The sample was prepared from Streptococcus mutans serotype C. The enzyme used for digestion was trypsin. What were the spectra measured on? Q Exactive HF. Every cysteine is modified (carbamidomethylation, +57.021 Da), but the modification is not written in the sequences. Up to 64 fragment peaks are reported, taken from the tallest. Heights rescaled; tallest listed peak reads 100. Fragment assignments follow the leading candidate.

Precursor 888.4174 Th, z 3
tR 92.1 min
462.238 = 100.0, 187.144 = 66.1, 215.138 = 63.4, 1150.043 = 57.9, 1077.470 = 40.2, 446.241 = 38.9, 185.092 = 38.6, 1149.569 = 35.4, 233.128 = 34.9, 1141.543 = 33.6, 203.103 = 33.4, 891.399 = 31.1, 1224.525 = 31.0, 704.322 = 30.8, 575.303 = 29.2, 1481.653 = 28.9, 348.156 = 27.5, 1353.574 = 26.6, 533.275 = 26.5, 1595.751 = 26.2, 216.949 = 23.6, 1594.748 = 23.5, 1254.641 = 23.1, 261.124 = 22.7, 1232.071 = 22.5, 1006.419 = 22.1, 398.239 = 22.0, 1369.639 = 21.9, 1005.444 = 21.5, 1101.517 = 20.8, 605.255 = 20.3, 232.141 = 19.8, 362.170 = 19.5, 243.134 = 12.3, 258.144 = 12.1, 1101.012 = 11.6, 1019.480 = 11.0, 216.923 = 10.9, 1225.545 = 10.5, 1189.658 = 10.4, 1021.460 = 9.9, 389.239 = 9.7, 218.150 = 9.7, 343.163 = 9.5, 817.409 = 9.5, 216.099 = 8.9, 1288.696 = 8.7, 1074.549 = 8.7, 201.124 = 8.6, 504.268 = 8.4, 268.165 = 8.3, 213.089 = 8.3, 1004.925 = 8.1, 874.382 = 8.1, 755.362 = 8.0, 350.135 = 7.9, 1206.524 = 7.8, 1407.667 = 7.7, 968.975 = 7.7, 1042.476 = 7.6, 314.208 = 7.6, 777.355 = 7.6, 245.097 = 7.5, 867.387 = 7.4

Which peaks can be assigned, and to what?
389.239  y3 +LEK
504.268  y4 +D
575.303  y5 +A
777.355  y7 +SD
891.399  y8 +N
1006.419  y9 +N(deam)
1077.470  y10 +A
1224.525  y11 +F
1353.574  y12 +E
1481.653  y13 +K
1594.748  y14 +L
968.975  y17²⁺ +NEV
1019.480  y18²⁺ +T
1101.012  y19²⁺ +Y
203.103  b2 +TT
258.144  y2-H2O
874.382  y8-NH3
1206.524  y11-H2O
185.092  b2-H2O
348.156  b3-H2O
362.170  internal TYP
605.255  internal PYTNE
704.322  internal PYTNEV
1101.517  y19²⁺ isotope
1595.751  y14 isotope

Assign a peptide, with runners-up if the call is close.
TTYPYTNEVLKEFAN(deam)NSDADLEK (95%)

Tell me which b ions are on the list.
b2.